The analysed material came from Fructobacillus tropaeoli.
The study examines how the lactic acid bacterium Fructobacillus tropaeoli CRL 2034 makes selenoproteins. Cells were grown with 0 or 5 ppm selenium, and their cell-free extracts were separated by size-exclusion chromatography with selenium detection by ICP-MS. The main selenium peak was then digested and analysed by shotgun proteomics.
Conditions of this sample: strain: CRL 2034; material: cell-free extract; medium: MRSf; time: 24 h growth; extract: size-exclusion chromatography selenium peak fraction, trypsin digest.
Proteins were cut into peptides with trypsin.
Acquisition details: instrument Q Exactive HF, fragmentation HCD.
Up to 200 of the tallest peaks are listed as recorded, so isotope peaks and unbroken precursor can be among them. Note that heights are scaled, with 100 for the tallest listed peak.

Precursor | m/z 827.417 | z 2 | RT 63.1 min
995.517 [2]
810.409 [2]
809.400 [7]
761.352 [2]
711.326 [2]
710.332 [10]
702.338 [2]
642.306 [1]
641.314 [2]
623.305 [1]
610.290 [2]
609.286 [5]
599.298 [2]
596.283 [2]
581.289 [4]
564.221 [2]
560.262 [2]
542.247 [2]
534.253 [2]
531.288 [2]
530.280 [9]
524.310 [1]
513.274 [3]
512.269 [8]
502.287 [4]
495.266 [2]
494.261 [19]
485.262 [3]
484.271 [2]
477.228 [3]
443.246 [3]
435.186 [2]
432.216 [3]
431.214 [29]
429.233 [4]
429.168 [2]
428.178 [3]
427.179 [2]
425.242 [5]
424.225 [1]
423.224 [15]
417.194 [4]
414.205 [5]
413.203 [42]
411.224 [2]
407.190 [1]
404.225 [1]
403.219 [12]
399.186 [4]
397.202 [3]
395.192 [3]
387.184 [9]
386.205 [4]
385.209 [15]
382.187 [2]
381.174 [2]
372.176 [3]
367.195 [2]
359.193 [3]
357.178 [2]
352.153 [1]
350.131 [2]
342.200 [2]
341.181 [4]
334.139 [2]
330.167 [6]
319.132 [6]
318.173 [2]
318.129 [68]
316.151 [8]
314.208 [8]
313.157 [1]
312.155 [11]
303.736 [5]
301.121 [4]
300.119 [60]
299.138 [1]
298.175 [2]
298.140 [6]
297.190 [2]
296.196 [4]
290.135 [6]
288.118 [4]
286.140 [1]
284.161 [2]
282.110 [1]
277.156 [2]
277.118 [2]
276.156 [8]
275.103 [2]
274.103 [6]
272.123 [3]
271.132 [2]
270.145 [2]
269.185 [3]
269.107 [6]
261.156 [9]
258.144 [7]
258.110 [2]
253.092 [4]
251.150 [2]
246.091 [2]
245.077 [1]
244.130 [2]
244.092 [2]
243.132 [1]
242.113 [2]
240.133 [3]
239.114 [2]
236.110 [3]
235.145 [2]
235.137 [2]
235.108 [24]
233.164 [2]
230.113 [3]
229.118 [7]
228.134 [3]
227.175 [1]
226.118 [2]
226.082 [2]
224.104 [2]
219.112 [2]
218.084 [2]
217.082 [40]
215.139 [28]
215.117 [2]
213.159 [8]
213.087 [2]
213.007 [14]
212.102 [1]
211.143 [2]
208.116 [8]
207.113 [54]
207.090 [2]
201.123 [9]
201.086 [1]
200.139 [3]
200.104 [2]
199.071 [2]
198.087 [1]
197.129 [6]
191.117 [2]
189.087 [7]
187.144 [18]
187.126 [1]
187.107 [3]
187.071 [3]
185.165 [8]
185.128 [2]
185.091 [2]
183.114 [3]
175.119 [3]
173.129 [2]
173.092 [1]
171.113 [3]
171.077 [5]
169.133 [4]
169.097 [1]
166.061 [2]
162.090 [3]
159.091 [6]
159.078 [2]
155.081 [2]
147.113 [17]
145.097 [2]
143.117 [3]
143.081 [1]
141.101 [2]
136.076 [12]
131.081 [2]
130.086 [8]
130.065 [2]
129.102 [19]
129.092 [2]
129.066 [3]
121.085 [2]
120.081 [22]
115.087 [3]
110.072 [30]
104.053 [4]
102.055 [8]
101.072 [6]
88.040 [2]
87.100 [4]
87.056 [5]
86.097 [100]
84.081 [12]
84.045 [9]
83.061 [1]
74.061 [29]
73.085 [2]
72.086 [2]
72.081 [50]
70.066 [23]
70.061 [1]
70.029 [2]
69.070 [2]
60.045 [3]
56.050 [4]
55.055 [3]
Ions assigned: immonium S at 60.045, immonium V at 72.081, immonium V M+1 at 73.085, a1 at 74.061, immonium E-H2O at 84.045, immonium K-NH3 at 84.081, immonium L/I at 86.097, immonium L/I M+1 at 87.100, immonium D at 88.040, immonium E at 102.055, immonium F at 120.081, immonium F M+1 at 121.085, y1-H2O at 129.102, y1-NH3 at 130.086, y1 at 147.113, internal-DA-CO at 159.078, internal-SV-H2O at 169.097, internal-VT-CO at 173.129, internal-VT-H2O at 183.114, internal-LV-CO at 185.165, internal-DA at 187.071, internal-SV at 187.107, internal-TL-CO at 187.144, a2 at 189.087, internal-AF-CO at 191.117, internal-TL-H2O at 197.129, b2-H2O at 199.071, internal-VT at 201.123, internal-LV at 213.159, internal-TL at 215.139, b2 at 217.082, b2 M+1 at 218.084, internal-AF at 219.112, internal-VE at 229.118, y2-H2O at 258.144, y2 at 276.156, internal-FE at 277.118, internal-TDA at 288.118, a3 at 290.135, internal-TLV-H2O at 296.196, internal-VES-H2O at 298.140, b3-H2O at 300.119, b3-H2O M+1 at 301.121, internal-DTL-H2O at 312.155, internal-DTL-H2O M+1 at 313.157, internal-TLV at 314.208, internal-VES at 316.151, b3 at 318.129, b3 M+1 at 319.132, internal-DTL at 330.167, internal-DAF at 334.139, internal-LVE at 342.200, internal-VTDA at 387.184, a4 at 403.219, a4 M+1 at 404.225, b4-H2O at 413.203, b4-H2O M+1 at 414.205, y3 at 423.224, y3 M+1 at 424.225, internal-DTLV at 429.233, b4 at 431.214, b4 M+1 at 432.216, internal-TDAF at 435.186, y4 at 494.261, y4 M+1 at 495.266, a5 at 502.287, b5-H2O at 512.269, b5-H2O M+1 at 513.274, b5 at 530.280, b5 M+1 at 531.288, y5 at 609.286, y5 M+1 at 610.290, b6-H2O at 641.314, y6 at 710.332, y7 at 809.400, y7 M+1 at 810.409
Top hit: TDTLVESVVTDAFEK [very high]
PTMs: none
Calculated mass: 1652.8145 Da
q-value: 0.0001
From protein: Phenylalanine--tRNA ligase beta subunit (pheT, A0A3F3H4E8)
Location: 790-804
Protein's organism: Fructobacillus tropaeoli